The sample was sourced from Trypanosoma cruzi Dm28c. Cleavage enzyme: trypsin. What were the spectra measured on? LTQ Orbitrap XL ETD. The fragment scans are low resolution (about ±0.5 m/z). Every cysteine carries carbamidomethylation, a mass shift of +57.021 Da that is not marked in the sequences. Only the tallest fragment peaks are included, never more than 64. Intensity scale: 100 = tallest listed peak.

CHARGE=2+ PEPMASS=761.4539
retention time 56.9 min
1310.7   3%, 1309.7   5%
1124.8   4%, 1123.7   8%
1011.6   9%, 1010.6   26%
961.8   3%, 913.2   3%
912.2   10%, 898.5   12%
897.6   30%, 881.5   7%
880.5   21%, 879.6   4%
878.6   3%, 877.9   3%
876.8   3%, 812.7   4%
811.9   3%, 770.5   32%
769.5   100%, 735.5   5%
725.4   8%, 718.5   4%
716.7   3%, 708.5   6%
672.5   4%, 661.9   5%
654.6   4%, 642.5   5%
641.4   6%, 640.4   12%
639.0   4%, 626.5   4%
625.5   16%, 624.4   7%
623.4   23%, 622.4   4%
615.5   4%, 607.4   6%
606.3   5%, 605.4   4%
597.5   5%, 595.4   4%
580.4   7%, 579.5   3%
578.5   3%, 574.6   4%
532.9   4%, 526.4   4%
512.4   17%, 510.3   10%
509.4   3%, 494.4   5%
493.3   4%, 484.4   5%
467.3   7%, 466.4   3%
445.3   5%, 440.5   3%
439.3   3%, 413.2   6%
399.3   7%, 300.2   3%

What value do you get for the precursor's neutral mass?
1520.893 Da; that is (m/z − 1.00728) times 2.

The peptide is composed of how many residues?
The peptide has 15 residues.

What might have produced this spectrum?
#1 IVGELLQPGGINALK (confidence 99%)

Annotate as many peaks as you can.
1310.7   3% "?", 1309.7   5% "?"
1124.8   4% "y11 isotope", 1123.7   8% "y11"
1011.6   9% "y10 isotope", 1010.6   26% "y10"
961.8   3% "?", 913.2   3% "?"
912.2   10% "?", 898.5   12% "y9 isotope"
897.6   30% "y9", 881.5   7% "y9-NH3 isotope"
880.5   21% "y9-NH3", 879.6   4% "?"
878.6   3% "?", 877.9   3% "?"
876.8   3% "?", 812.7   4% "?"
811.9   3% "?", 770.5   32% "y8 isotope"
769.5   100% "y8", 735.5   5% "b7-H2O"
725.4   8% "a7", 718.5   4% "?"
716.7   3% "?", 708.5   6% "?"
672.5   4% "y7", 661.9   5% "?"
654.6   4% "?", 642.5   5% "?"
641.4   6% "?", 640.4   12% "?"
639.0   4% "?", 626.5   4% "b6 isotope"
625.5   16% "b6", 624.4   7% "?"
623.4   23% "?", 622.4   4% "?"
615.5   4% "y6", 607.4   6% "b6-H2O"
606.3   5% "?", 605.4   4% "?"
597.5   5% "?", 595.4   4% "?"
580.4   7% "?", 579.5   3% "?"
578.5   3% "?", 574.6   4% "?"
532.9   4% "?", 526.4   4% "?"
512.4   17% "b5", 510.3   10% "?"
509.4   3% "?", 494.4   5% "b5-H2O"
493.3   4% "?", 484.4   5% "a5"
467.3   7% "?", 466.4   3% "?"
445.3   5% "y4", 440.5   3% "?"
439.3   3% "?", 413.2   6% "?"
399.3   7% "b4", 300.2   3% "?"

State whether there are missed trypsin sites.
No missed sites.

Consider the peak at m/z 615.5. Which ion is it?
The peak at m/z 615.5 belongs to y6, i.e. the last 6 residues (GINALK), charge 1+.

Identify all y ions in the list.
y4, y6, y7, y8, y9, y10 and y11.